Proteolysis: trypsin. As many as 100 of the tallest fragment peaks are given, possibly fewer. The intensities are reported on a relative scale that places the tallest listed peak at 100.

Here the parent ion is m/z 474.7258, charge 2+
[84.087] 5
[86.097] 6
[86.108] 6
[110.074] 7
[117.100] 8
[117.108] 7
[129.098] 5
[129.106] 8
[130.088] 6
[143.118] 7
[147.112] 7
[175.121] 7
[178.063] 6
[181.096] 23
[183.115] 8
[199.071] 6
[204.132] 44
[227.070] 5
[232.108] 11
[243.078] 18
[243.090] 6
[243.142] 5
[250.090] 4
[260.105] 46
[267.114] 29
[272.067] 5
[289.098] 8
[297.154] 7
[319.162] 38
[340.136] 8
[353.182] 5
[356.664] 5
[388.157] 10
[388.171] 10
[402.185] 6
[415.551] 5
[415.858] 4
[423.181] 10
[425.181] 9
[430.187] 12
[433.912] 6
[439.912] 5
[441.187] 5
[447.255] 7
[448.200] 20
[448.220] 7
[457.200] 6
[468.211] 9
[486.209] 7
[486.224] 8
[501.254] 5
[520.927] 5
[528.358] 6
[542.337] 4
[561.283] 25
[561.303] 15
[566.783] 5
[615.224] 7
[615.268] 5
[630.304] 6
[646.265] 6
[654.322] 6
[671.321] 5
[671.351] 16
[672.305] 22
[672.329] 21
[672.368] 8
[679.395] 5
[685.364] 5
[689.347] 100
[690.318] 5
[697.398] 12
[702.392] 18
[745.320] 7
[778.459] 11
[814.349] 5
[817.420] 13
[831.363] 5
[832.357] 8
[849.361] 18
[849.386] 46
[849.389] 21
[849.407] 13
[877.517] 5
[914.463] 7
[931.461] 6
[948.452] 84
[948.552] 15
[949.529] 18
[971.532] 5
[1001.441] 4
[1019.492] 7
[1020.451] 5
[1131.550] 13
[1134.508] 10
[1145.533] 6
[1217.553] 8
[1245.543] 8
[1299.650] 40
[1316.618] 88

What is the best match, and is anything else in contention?
VC[+57.0215]QLEN[+0.9840]GK
Confidence: 99%

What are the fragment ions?
147.112 (y1) | 204.132 (y2) | 319.162 (y3) | 448.200 (y4) | 561.283 (y5) | 689.347 (y6) | 849.386 (y7) | 260.105 (b2) | 388.171 (b3) | 501.254 (b4) | 745.320 (b6) | 130.088 (y1-NH3) | 430.187 (y4-H2O) | 672.329 (y6-NH3) | 831.363 (y7-H2O) | 832.357 (y7-NH3) | 232.108 (a2) | 948.452 (precursor) | 86.097 (immonium L/I)